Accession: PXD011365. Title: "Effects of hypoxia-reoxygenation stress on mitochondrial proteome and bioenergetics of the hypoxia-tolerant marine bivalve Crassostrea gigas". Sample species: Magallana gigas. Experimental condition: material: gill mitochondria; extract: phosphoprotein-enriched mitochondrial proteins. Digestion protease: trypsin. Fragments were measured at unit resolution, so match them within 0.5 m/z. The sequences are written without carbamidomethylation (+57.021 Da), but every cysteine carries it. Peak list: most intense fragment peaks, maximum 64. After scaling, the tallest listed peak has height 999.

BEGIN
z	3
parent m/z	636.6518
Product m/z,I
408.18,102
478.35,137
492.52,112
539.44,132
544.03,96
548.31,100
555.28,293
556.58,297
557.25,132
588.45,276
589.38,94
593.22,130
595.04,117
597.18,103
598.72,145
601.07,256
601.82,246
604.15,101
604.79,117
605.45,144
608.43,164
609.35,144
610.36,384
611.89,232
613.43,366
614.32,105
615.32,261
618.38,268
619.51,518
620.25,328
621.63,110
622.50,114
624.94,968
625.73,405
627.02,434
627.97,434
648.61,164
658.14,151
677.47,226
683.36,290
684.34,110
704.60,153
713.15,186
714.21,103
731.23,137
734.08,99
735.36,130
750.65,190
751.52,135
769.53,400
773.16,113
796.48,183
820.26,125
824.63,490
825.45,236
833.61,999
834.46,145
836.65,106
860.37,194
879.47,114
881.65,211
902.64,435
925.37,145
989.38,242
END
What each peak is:
- 408.18: y3
- 492.52: b8++
- 555.28: y4
- 613.43: b10++
- 677.47: b11++
- 683.36: y5
- 684.34: y5 iso1
- 713.15: y11++
- 769.53: y12++
- 796.48: y6
- 820.26: b7
- 824.63: b13++
- 833.61: y13++
- 881.65: b14++
- 925.37: y7
Peptide call: NQQLQHAYELQFFNK
Reliability: 99%
Modified residues: none
Error: +0.5 ppm
Explained intensity: 29%
Bonds covered: 11 of 14
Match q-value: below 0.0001
Neutral mass: 1906.934 Da
Stretches of unproven order: N1-Q2, Q5-A7